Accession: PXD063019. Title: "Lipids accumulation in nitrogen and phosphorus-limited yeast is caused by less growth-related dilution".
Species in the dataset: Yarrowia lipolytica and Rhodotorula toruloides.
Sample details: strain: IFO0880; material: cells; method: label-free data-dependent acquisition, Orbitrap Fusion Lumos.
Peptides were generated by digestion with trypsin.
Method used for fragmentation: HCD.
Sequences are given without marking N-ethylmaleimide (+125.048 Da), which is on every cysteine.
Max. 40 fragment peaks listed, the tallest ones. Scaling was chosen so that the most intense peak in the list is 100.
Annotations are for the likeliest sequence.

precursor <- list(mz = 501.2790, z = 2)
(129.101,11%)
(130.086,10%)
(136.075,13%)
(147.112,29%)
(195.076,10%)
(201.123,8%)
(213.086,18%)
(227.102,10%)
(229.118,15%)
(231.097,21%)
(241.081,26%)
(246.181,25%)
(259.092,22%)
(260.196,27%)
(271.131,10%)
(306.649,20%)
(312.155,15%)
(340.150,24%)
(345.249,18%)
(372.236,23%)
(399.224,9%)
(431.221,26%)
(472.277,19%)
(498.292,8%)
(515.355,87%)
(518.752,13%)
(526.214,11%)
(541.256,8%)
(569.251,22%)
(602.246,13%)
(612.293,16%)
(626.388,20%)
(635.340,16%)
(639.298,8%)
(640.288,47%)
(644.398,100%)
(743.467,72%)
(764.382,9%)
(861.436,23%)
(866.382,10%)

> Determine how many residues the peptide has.
9 amino acid residues.

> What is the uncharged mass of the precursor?
Take the m/z, subtract 1.00728, multiply what remains by 2, and you get 1000.543 Da.

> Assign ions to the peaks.
129.101  y1-H2O
130.086  y1-NH3
147.112  y1
201.123  EV-CO internal
229.118  EV internal
231.097  a2
241.081  b2-H2O
246.181  y2
259.092  b2
340.150  b3-H2O
345.249  y3
372.236  y7 2+
399.224  VEGL internal
515.355  y5
526.214  b5-H2O
626.388  y6-H2O
639.298  b6-H2O
644.398  y6
743.467  y7

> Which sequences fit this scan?
EEVEGLVVK
Assignment confidence: very high

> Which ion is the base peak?
The ion y6 gives the peak at m/z 644.398; it corresponds to the last 6 residues (EGLVVK), charge 1+.

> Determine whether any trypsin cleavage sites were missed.
None were missed.

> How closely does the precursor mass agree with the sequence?
m/z calculated: 501.2793. Resulting error: -0.6 ppm.